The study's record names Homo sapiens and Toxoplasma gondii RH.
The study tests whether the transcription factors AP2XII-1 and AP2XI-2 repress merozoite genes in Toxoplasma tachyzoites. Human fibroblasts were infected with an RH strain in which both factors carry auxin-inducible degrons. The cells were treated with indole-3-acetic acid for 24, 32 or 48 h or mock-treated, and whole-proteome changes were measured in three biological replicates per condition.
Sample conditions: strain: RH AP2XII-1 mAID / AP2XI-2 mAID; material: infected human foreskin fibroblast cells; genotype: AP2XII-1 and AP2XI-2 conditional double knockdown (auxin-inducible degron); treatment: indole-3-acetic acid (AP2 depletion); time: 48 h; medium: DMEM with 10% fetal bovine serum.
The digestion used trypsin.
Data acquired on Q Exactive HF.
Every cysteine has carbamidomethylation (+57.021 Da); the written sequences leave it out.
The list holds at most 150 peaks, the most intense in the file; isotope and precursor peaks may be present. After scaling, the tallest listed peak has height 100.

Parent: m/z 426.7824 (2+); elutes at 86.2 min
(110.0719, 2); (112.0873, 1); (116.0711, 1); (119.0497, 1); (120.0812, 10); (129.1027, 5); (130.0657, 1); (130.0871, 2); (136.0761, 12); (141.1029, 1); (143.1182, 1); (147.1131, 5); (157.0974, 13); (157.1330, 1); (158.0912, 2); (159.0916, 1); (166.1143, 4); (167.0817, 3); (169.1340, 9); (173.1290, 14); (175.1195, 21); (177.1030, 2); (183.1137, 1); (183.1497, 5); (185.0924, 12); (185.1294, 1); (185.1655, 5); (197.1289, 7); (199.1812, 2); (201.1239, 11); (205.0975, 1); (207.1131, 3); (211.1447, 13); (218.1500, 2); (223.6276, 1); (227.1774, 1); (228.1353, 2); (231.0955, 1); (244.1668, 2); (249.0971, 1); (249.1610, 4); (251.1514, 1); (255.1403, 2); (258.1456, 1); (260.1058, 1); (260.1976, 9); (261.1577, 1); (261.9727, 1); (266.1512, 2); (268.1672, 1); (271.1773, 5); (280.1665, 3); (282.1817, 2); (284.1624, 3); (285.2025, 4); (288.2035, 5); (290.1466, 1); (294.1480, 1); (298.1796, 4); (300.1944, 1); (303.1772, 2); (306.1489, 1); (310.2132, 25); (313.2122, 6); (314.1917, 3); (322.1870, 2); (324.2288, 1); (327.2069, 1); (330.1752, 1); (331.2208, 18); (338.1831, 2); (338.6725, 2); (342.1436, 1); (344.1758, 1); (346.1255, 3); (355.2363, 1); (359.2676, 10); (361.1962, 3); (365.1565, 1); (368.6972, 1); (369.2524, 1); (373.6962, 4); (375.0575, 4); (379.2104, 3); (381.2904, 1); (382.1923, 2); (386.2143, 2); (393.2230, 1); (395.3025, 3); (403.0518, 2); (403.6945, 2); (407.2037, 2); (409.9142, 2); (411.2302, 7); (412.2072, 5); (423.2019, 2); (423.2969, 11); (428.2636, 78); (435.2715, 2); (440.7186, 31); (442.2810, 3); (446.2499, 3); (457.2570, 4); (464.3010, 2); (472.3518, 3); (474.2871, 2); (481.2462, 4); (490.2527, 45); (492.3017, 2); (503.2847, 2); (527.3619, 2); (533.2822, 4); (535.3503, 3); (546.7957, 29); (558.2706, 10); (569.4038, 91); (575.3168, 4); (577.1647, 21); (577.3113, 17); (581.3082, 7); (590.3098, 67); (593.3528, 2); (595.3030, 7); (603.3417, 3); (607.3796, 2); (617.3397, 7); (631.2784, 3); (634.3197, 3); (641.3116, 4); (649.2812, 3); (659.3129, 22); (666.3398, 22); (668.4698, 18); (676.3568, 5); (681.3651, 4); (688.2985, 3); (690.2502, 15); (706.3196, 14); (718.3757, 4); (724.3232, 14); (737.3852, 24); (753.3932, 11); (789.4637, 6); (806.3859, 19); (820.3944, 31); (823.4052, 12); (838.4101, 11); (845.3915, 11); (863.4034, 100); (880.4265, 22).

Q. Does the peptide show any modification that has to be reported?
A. No, none.

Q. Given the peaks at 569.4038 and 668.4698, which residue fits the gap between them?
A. The gap is 99.0660, which matches valine (V), residue mass 99.0684.

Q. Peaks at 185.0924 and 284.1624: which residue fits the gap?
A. The residue mass of valine (V) is 99.0684, which matches the gap of 99.0700.

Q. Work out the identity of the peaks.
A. 147.1131 = y1, 260.1976 = y2, 359.2676 = y3, 472.3518 = y4, 569.4038 = y5, 285.2025 = y5^2, 668.4698 = y6, 185.0924 = b2, 284.1624 = b3, 129.1027 = y1-H2O, 130.0871 = y1-NH3, 167.0817 = b2-H2O, 266.1512 = b3-H2O, 157.0974 = a2

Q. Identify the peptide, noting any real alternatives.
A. SPVPLVLK, firm

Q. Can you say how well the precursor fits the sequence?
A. The error is +2.6 ppm, given a calculated m/z of 426.7813.